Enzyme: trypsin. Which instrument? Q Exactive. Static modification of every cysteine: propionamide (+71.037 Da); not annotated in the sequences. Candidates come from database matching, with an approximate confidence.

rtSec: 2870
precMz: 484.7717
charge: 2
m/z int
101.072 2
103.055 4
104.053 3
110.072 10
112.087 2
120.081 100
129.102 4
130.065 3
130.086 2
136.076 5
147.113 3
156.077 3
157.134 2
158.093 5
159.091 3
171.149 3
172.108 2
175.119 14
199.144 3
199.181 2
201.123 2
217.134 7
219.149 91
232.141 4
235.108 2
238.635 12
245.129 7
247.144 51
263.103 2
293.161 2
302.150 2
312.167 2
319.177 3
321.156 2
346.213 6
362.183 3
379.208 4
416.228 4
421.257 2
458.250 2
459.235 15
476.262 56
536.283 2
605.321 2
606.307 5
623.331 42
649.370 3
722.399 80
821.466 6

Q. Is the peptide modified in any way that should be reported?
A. No modifications to list.

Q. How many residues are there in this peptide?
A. 8 residues.

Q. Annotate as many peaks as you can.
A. 175.119 (y1+ +R) | 232.141 (y2+ +G) | 379.208 (y3+ +F) | 476.262 (y4+ +P) | 238.635 (y4++) | 623.331 (y5+ +F) | 312.167 (y5++) | 722.399 (y6+ +V) | 821.466 (y7+ +V) | 247.144 (b2+ +FV) | 346.213 (b3+ +V) | 158.093 (y1-NH3+) | 362.183 (y3-NH3+) | 458.250 (y4-H2O+) | 459.235 (y4-NH3+) | 606.307 (y5-NH3+) | 219.149 (a2+) | 171.149 (int VV-CO) | 199.144 (int VV) | 217.134 (int FP-CO) | 245.129 (int FP) | 302.150 (int PFG) | 112.087 (R-NH3 immonium) | 120.081 (F immonium)

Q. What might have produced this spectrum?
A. FVVFPFGR
Match confidence: almost certain, 99%
Close rivals: none in contention

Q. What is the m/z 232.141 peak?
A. m/z 232.141 represents y2+, namely the last 2 residues (GR), charge 1+.

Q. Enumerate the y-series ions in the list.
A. y1, y2, y3, y4, y5, y6 and y7.

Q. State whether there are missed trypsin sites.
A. Count: 0.

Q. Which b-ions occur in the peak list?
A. b2 and b3.